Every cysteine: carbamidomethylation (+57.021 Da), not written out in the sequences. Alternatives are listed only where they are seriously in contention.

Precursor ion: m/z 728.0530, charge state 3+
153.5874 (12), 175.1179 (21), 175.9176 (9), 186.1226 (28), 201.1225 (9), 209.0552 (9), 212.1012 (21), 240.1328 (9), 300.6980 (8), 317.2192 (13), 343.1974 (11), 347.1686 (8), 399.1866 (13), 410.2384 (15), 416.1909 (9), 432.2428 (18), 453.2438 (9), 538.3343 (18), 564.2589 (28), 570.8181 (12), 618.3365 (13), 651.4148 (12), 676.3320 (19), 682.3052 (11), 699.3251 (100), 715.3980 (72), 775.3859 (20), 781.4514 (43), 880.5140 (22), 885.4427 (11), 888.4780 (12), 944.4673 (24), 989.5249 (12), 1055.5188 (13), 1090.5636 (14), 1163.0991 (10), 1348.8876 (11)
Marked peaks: {"y3": 317.2192, "y4": 432.2428, "y6": 618.3365, "y7": 715.3980, "y9": 944.4673, "b4": 343.1974, "b9": 781.4514, "b10": 880.5140, "b3-H2O": 212.1012, "internal PAA": 240.1328, "internal DPSV": 399.1866, "internal PAAAV": 410.2384}
Proposed sequence: ASALKPAAAVLNMNDPSVDGLK
Probability correct: 0.90
Modifications: none; Formula: C94H160N26O31S; Calculated mass: 2181.1464 Da; Precursor mass error: -4.2 ppm; Intensity explained: 39%; Cleavages seen: 8 of 21; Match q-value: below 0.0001; Source protein: Response regulatory domain-containing protein (NITMOv2_0945, A0A0K2G929); Position in protein: 56-77; Precursor neutral mass: 2181.137 Da
Further peaks fit a co-eluting peptide: YSITTLVVTEGDR (2+, m/z 727.38): y1 175.1179, y3 347.1686, y8 888.4780, y9 989.5249, y10 1090.5636

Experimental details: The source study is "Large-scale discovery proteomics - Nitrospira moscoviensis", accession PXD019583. Organism(s): Nitrospira moscoviensis. Sample details: run type: fraction series; strain: M-1; genome: NZ_CP011801.1; material: cells; medium: NOB mineral salts medium with nitrite; setting: membrane bioreactor, steady state; extract: soluble protein fraction, high pH reversed-phase fractionated; fraction: high pH fraction 8. The peptides result from digestion with trypsin. For these measurements the instrument was Q Exactive.